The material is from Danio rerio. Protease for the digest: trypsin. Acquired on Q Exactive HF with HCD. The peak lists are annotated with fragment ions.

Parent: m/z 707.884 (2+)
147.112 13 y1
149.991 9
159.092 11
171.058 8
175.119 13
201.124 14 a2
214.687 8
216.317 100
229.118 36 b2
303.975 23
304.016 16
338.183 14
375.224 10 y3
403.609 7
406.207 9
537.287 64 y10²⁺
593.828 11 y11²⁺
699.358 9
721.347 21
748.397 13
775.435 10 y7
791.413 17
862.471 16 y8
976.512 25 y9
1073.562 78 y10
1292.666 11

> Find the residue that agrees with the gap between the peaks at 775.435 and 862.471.
Delta = 87.036; match: serine (S) (residue mass 87.032).

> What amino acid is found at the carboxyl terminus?
K = lysine.

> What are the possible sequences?
IDLPNSGMVILDK
How sure: very high
Next best: none

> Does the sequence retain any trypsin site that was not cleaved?
It has none.

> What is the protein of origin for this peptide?
Cadherin-related family member 5 isoform X1 (cdhr5-rs, A0A8M9Q131), residues 187 to 199.